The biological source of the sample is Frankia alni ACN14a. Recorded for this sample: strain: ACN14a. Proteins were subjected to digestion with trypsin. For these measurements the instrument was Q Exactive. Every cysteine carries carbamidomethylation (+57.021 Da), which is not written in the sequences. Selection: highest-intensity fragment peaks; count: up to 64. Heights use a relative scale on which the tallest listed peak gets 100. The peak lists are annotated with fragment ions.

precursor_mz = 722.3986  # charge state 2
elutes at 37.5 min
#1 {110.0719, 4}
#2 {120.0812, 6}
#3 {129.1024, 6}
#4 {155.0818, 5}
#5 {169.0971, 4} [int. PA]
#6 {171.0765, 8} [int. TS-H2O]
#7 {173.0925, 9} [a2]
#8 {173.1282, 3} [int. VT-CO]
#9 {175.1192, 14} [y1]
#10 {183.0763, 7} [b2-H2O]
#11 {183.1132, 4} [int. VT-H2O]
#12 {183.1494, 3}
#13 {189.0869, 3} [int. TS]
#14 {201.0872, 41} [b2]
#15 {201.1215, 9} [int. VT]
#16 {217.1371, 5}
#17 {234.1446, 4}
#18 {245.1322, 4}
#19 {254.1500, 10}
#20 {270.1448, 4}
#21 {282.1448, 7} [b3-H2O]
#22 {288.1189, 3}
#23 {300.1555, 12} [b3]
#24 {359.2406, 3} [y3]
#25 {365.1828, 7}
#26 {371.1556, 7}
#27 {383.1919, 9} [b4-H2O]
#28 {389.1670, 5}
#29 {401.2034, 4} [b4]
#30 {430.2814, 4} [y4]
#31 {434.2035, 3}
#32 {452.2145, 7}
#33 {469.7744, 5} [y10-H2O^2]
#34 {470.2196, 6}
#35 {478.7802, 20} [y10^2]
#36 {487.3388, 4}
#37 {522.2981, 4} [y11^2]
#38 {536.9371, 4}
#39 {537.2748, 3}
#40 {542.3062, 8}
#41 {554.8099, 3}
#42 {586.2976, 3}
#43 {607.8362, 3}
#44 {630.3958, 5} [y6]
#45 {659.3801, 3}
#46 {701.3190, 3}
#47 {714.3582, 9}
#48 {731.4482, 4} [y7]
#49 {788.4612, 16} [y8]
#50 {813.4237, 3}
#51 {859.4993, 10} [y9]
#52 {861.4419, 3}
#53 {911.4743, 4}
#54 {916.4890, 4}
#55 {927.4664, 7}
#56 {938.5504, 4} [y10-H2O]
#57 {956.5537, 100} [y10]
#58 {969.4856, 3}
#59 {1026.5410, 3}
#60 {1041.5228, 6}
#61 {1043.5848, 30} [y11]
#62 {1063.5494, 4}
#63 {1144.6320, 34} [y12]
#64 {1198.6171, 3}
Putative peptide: EAVTSPAGTTVAALR (highly likely, 90%)
Molecular formula: C61H106N18O22 | Matched intensity: 69% | Backbone bonds with an ion: 11 of 14 | Taxon: Frankia alni | Precursor neutral mass: 1442.783 Da | Order not fixed by the main ion series: E1-A2, T10-V11, A13-L14